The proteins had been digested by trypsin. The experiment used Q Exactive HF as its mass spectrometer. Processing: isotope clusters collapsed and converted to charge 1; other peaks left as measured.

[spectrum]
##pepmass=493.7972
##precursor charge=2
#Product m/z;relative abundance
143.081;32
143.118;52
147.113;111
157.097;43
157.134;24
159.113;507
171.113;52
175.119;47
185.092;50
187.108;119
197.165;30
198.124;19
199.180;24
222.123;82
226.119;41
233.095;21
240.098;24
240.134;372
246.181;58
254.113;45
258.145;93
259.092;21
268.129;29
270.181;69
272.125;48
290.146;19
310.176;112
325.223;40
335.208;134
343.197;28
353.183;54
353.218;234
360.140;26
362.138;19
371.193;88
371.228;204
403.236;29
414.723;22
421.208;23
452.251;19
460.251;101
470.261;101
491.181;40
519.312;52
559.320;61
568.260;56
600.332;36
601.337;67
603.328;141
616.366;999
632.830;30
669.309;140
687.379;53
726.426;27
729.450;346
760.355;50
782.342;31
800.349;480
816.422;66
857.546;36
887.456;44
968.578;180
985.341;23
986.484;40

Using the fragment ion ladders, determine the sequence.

The neutral mass calculated from the precursor m/z 493.7972 and charge 2+ is 985.580 Da.

y fragments, read from the C-terminus, starting with one water and one proton (19.018):
y1 147.113: +128.095 = K
y2 246.181: +99.068 = V
y(n) 519.312: +273.131 = maybe S + W; order not shown
y(n) 616.366: +97.054 = P
y(n) 729.450: +113.084 = L/I
y(n) 857.546: +128.096 = K
Step from the last y ion to MH+: 129.04 = E

b series read N-terminus first; origin at a proton (1.007):
b2 258.145: +257.138 = maybe E + K, or R + T; order not shown
b3 371.228: +113.083 = L/I

The steps fix EKLP[gap 273.131]VK, where a mass stands for residues that they leave open. L = Leu or Ile.

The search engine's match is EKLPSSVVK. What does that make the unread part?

273.131 Da is SSV, whose residues add up to 273.132.
Peptide mass: 985.581 Da (calculated).

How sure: 0.99
Peak identities:
| m/z | ion |
|---|---|
| 147.113 | y1 +K |
| 246.181 | y2 +V |
| 519.312 | y5 +SSV |
| 616.366 | y6 +P |
| 729.450 | y7 +L |
| 857.546 | y8 +K |
| 258.145 | b2 +EK |
| 371.228 | b3 +L |
| 240.134 | b2-H2O |
| 353.218 | b3-H2O |
| 254.113 | int PSS-H2O |
| 272.125 | int PSS |
| 371.193 | int PSSV |
| 470.261 | int PSSVV |